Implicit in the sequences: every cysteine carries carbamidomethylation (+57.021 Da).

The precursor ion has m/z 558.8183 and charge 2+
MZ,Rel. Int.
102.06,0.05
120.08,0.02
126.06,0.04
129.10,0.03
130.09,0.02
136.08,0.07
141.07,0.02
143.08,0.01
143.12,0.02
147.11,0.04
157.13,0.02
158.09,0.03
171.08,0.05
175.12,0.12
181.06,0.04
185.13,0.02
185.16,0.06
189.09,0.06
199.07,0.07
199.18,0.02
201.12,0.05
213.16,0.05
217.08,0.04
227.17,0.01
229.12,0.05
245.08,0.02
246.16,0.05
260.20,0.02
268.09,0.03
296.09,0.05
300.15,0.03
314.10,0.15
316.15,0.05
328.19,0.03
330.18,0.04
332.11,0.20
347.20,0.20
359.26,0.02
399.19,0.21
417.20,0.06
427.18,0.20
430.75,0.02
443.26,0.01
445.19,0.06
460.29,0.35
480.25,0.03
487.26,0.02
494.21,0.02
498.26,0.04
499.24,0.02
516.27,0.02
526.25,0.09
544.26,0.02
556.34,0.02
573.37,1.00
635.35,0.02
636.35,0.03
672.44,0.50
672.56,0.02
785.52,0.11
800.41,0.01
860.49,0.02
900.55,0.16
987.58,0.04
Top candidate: ESDLVLLTAR
Conf.: firm
Runners-up: none
Modifications: none; Elemental formula: C48H85N13O17; Calculated monoisotopic mass: 1115.6186 Da; Precursor error: +3.0 ppm; Share of listed intensity explained: 80%; Backbone bonds with an ion: 9 of 9; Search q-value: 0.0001; Measured neutral mass: 1115.622 Da; Order not fixed by the main ion series: none
Identified fragments: 175.12 is y1, 246.16 is y2, 347.20 is y3, 460.29 is y4, 573.37 is y5, 672.44 is y6, 785.52 is y7, 900.55 is y8, 987.58 is y9, 217.08 is b2, 332.11 is b3, 445.19 is b4, 544.26 is b5, 158.09 is y1-NH3, 330.18 is y3-NH3, 443.26 is y4-NH3, 556.34 is y5-NH3, 199.07 is b2-H2O, 314.10 is b3-H2O, 427.18 is b4-H2O, 526.25 is b5-H2O, 102.06 is a1, 189.09 is a2, 417.20 is a4, 516.27 is a5, 185.16 is internal LV-CO, 199.18 is internal LL-CO, 201.12 is internal DL-CO, 213.16 is internal LV, 227.17 is internal LL, 229.12 is internal DL, 316.15 is internal SDL, 328.19 is internal DLV

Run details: Sample: Marchantia polymorpha. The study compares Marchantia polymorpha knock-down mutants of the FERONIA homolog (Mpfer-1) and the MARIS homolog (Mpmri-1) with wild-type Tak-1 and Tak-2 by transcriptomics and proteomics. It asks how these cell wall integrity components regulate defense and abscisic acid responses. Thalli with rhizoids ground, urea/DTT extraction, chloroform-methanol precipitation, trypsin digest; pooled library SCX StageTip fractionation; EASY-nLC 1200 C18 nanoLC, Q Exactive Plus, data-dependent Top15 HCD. Conditions of this sample: run type: fraction series; material: thallus with rhizoids; pooled conditions: Tak-1, Tak-2, Mpfer-1, Mpmri-1; extract: strong cation exchange fractionation; fraction: SCX fraction 5. The sample was digested using trypsin. For these measurements the instrument was Q Exactive Plus and fragmentation was done by HCD.